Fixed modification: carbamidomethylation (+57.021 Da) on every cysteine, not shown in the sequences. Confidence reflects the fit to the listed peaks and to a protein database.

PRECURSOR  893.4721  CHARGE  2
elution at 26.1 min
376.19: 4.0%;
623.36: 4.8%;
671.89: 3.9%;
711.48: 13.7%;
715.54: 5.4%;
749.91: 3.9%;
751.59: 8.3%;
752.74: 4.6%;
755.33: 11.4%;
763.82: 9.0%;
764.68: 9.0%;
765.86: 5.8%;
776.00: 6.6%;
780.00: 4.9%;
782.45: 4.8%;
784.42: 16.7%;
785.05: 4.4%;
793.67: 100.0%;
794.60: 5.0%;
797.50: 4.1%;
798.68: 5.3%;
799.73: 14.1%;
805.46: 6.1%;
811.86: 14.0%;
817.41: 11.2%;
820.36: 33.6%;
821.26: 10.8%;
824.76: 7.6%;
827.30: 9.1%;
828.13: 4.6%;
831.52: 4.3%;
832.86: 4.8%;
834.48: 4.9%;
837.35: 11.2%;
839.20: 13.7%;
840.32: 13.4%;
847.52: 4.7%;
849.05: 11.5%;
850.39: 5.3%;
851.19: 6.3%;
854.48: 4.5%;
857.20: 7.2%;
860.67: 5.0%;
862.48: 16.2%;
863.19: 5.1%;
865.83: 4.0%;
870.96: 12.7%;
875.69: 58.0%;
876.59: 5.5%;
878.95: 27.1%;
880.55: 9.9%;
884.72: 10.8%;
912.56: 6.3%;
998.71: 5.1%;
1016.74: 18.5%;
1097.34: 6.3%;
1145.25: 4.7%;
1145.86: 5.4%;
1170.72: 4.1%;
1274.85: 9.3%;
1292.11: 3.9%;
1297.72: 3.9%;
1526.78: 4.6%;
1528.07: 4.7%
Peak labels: y6 764.68; y8 1016.74; y9 1145.86; y10 1274.85; y13(2+) 793.67; y14(2+) 837.35; b11 1297.72; b13 1526.78; b14(2+) 820.36; y7-17 862.48; y8-18 998.71; b6-18 623.36; parent-18(2+) 884.72
Best match: LSPTIEEHDFQTKLK
Certainty: 0.99
Next best: none found
Molecular formula: C80H128N20O26
Monoisotopic mass: 1784.9309 Da
Precursor mass error: -0.7 ppm
Share of listed intensity explained: 35%
Source protein: Translation initiation factor IF-3 (infC, P65139)
Residues: 94-108
Measured neutral mass: 1784.930 Da

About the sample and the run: Organism(s): Staphylococcus aureus. The study examines how Staphylococcus aureus forms biofilms in vivo, where albumin is a major matrix component. Proteins from wild-type and sortase A (srtA) deletion mutant cell extracts were pulled down with albumin-conjugated beads, in triplicate, to find cell wall proteins that bind albumin. The sample: genotype: wild type; treatment: albumin bait; extract: albumin pull-down. Cleaved with trypsin. Note that the data were acquired on LTQ Orbitrap Elite with CID fragmentation. The fragment scans are low resolution (about ±0.5 m/z).